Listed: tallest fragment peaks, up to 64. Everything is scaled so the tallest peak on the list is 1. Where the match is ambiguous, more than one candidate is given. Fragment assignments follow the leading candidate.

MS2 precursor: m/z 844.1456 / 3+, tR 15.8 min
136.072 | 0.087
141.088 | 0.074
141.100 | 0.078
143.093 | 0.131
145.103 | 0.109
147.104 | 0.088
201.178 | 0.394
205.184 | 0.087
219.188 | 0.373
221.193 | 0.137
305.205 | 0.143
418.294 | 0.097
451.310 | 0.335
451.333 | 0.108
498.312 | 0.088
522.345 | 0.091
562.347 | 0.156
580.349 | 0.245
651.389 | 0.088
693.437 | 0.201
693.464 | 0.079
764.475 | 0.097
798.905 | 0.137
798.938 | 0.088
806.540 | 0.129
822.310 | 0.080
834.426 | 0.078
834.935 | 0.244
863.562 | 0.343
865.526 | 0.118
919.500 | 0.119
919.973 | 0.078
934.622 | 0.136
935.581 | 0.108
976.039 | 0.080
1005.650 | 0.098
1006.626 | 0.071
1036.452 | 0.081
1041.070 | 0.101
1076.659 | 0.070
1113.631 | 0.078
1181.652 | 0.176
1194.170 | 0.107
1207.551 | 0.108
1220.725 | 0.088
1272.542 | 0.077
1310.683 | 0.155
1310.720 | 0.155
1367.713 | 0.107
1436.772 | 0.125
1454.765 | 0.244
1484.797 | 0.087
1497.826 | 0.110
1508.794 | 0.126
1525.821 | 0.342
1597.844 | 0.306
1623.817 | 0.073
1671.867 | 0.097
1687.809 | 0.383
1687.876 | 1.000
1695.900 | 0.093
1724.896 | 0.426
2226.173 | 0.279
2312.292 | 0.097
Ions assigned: 451.310 y1, 498.312 b3^2+, 562.347 y2-H2O, 693.437 y3, 798.905 b10^2+, 806.540 y4, 834.426 b11^2+, 863.562 y5, 919.500 b13^2+, 976.039 b14^2+, 1076.659 y8, 1181.652 b5, 1220.725 y10, 1310.720 b6, 1367.713 b7, 1436.772 b8-H2O, 1454.765 b8, 1508.794 b9-NH3, 1525.821 b9, 1724.896 b12
Candidate peptides:
* (itraq8)-K(itraq8)EEGEEGSAAAGLLEK(itraq8) (99%)
Mods: an iTRAQ 8-plex tag on the N-terminus, an iTRAQ 8-plex tag on K1 and an iTRAQ 8-plex tag on K16; Chemical formula: C88[13C]21H184N27[15N]3O37; Backbone bonds with an ion: 12 of 15; Order not fixed by the main ion series: K1-E3, G4-E5

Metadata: The sample derives from Arachis hypogaea. The peptides result from digestion with trypsin. Data acquired on TripleTOF 5600.